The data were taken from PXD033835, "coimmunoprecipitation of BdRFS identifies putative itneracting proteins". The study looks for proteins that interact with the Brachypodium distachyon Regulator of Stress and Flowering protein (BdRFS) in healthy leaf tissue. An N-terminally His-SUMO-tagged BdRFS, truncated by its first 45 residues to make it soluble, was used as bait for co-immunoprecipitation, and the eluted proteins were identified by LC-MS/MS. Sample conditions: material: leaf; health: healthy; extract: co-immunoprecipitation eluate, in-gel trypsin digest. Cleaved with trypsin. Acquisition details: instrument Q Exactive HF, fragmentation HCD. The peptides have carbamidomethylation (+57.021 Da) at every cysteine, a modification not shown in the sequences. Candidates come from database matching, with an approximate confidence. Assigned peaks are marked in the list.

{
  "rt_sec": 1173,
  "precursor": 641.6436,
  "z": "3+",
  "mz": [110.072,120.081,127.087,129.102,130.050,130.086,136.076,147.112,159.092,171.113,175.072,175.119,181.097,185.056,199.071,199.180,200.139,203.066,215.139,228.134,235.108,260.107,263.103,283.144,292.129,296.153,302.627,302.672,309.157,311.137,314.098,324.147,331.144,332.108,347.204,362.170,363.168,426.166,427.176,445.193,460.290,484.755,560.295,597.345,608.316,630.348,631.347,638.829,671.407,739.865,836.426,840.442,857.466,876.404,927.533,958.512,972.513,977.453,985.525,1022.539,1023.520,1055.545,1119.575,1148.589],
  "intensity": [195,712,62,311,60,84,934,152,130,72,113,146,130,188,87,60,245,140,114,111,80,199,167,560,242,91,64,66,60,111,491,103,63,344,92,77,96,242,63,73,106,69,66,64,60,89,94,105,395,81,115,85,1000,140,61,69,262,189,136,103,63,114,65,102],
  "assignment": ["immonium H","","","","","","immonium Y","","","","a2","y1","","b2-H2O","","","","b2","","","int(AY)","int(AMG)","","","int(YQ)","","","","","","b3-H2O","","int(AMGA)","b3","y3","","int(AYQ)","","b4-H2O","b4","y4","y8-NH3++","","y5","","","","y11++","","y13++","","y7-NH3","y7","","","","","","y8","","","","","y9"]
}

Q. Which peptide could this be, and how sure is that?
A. DSEIAMGAYQPYHLATR 99%

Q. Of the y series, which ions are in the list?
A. y1, y3, y4, y5, y7, y8, y9, y11 and y13.

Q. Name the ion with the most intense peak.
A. m/z 857.466 is assigned as y7, that is, the last 7 residues (PYHLATR), charge 1+.

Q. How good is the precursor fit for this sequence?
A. The calculated m/z equals 641.6404; accordingly, the error equals +5.1 ppm.

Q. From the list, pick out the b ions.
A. b2, b3 and b4.